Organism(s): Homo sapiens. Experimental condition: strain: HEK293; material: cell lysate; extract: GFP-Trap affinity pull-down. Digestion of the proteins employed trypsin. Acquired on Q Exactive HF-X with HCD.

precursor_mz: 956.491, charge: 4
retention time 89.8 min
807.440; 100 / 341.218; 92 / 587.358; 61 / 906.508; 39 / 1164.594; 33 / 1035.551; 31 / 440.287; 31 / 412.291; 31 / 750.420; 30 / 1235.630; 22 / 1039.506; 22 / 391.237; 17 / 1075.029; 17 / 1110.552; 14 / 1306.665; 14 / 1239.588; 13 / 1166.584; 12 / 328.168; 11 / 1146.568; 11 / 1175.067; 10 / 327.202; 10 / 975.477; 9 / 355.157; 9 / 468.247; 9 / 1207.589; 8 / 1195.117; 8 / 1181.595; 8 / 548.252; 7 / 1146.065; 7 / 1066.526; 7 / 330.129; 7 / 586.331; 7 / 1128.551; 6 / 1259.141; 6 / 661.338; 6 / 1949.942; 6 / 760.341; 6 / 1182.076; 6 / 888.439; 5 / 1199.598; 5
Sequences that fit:
1. ILNVPQELYEKGYVKDVDDGLQAAEEVGYPVMIK	0.90
Mods: none; Calculated mass: 3821.9437 Da; Matched intensity: 75%; Bonds covered: 13 of 33; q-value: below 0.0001; From protein: Acetyl-CoA carboxylase 1 (ACACA, Q13085); Organism: Homo sapiens
Annotated peaks:
391.237  y3
587.358  y5
750.420  y6
807.440  y7
906.508  y8
1035.551  y9
1164.594  y10
1235.630  y11
1306.665  y12
1128.551  y30 3+
1199.598  y32 3+
341.218  b3
440.287  b4
1195.117  b21 2+
1259.141  b22 2+
412.291  a4
327.202  int(LNV)
328.168  int(PVM)
330.129  int(DVD)
468.247  int(PQEL)